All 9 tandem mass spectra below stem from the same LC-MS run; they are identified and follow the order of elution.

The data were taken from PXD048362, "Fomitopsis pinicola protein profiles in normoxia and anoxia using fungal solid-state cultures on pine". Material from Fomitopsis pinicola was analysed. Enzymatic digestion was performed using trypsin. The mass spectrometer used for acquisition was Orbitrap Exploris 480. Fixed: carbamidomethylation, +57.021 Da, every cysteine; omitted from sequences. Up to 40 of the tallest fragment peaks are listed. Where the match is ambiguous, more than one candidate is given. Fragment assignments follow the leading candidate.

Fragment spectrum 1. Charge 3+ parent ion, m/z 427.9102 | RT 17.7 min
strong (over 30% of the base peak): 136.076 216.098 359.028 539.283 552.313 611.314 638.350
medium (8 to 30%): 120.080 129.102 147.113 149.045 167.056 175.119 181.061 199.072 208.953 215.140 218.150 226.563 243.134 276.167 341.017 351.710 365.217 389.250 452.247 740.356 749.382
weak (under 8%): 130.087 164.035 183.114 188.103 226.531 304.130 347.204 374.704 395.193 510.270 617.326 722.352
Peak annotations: [(175.12, "y1 +R"), (276.17, "y2 +T"), (389.25, "y3 +L"), (552.31, "y4 +Y"), (129.10, "b2^2 +KK"), (617.33, "b6"), (136.08, "imm(Y)")]
Candidate: KKDGTSIYLTR
Est. probability: 0.99

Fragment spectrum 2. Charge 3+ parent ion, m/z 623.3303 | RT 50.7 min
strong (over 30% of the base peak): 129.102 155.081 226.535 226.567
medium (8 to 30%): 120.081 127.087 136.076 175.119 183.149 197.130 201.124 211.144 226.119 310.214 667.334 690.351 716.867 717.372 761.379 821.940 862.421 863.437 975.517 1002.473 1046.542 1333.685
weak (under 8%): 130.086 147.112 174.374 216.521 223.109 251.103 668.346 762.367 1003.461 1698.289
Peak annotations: [(175.12, "y1 +R"), (690.35, "y5"), (761.38, "y6 +A"), (862.42, "y7 +T"), (975.52, "y8 +L"), (1046.54, "y9 +A"), (1333.69, "y12 +SEA"), (667.33, "y12^2"), (716.87, "y13^2 +V"), (821.94, "y15^2 +PL"), (155.08, "b2 +GP"), (226.12, "b3 +A"), (127.09, "a2"), (310.21, "int PLV"), (717.37, "y13^2 13C")]
Candidate: GPAPLVSEAALTAEEKER
Est. probability: 0.99

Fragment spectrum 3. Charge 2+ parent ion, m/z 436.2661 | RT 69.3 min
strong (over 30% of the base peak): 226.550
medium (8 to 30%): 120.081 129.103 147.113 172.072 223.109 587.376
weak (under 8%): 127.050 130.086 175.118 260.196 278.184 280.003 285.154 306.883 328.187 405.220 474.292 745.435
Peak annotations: [(147.11, "y1 +K"), (260.20, "y2 +L"), (474.29, "y4 +DV"), (587.38, "y5 +L"), (172.07, "b2 +NG"), (285.15, "b3 +I"), (129.10, "y1-18"), (130.09, "y1-17"), (328.19, "int LDV")]
Candidate: NGILDVLK
Est. probability: 0.99

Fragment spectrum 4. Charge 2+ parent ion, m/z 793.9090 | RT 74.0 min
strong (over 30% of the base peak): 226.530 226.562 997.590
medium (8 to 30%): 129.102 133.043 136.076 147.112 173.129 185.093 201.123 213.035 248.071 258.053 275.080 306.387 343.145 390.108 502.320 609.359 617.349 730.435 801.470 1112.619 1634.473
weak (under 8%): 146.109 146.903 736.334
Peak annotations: [(147.11, "y1 +K"), (502.32, "y4 +LLE"), (617.35, "y5 +D"), (730.44, "y6 +I"), (801.47, "y7 +A"), (997.59, "y9 +PV"), (1112.62, "y10 +D"), (201.12, "b2 +LS"), (129.10, "y1-18"), (343.15, "b3-18"), (173.13, "a2"), (390.11, "int CND"), (609.36, "int PVAIDL"), (133.04, "imm(C(cam))")]
Candidate: LSCNDPVAIDLLEK
Est. probability: 0.99

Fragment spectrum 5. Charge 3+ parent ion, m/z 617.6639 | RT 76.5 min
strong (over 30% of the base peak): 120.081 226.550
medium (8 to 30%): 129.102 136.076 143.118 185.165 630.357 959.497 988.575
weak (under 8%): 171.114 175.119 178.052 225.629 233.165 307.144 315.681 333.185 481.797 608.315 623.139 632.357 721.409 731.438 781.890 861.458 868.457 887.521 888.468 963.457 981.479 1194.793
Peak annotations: [(175.12, "y1 +R"), (333.19, "y3 +AS"), (630.36, "y6 +PSL"), (315.68, "y6^2"), (888.47, "y9 +SGN"), (959.50, "y10 +A"), (185.17, "a2"), (120.08, "imm(F)")]
Candidate: VISGAGFFIASGNPSLASR
Est. probability: 0.90

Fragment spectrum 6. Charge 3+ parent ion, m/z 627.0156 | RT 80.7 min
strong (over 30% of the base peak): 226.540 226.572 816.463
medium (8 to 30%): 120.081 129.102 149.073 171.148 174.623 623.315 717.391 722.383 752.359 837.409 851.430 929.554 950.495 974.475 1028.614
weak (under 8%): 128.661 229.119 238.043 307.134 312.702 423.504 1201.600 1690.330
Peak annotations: [(623.32, "y5"), (752.36, "y6 +E"), (851.43, "y7 +V"), (950.50, "y8 +V"), (717.39, "b7"), (816.46, "b8 +V"), (929.55, "b9 +L"), (1028.61, "b10 +V"), (129.10, "y1-18"), (229.12, "int VE"), (120.08, "imm(F)")]
Candidate: KVGTSPFVLVVESFNQK
Est. probability: 0.90

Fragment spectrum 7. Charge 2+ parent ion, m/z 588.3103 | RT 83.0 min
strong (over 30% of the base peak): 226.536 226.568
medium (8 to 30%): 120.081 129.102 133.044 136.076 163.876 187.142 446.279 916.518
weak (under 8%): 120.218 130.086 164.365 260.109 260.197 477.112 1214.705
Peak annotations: [(260.20, "y2 +LK"), (446.28, "y3 +W"), (916.52, "y7"), (260.11, "b2 +VC"), (129.10, "y1-18"), (130.09, "y1-17"), (133.04, "imm(C(cam))")]
Candidate: VCLEDLWLK
Est. probability: 0.90

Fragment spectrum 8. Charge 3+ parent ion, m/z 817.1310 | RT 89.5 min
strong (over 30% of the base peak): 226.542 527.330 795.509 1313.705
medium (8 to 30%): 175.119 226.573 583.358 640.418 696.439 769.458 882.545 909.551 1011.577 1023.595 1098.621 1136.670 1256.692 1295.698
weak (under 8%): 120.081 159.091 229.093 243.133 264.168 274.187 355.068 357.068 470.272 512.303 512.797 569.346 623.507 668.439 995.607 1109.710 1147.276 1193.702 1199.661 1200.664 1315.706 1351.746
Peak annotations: [(175.12, "y1 +R"), (274.19, "y2 +V"), (527.33, "y5 +PGV"), (264.17, "y5^2"), (640.42, "y6 +L"), (769.46, "y7 +E"), (882.55, "y8 +L"), (1011.58, "y9 +E"), (1098.62, "y10 +S"), (1199.66, "y11 +T"), (1256.69, "y12 +G"), (1313.71, "y13 +G"), (470.27, "b4"), (583.36, "b5 +L"), (696.44, "b6 +L"), (795.51, "b7 +V"), (909.55, "b8 +N"), (1023.60, "b9 +N"), (512.30, "b9^2"), (1136.67, "b10 +L"), (1193.70, "b11 +G"), (1295.70, "y13-18"), (995.61, "a9"), (229.09, "int NN"), (243.13, "int EL"), (1200.66, "y11 13C")]
Candidate: DRVVLLVNNLGGTSELELPGVVR
Est. probability: 0.99

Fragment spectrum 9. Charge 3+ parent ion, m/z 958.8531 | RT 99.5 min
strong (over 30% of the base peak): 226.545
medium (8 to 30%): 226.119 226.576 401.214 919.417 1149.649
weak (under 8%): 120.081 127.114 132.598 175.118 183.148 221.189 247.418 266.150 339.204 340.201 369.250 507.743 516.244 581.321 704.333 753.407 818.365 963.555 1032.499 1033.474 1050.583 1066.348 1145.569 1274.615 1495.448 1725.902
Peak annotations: [(175.12, "y1 +R"), (401.21, "y3 +PE"), (516.24, "y4 +D"), (704.33, "y6 +TS"), (818.37, "y7 +N"), (919.42, "y8 +T"), (1032.50, "y9 +L"), (1145.57, "y10 +L"), (1274.62, "y11 +E"), (1725.90, "y15"), (581.32, "b6"), (1050.58, "b10"), (1149.65, "b11 +V"), (507.74, "y9-18^2"), (266.15, "b3-18"), (339.20, "int PQL")]
Candidate: VSPIPSLDQLVPQLLELLTNTSDPER
Est. probability: 0.90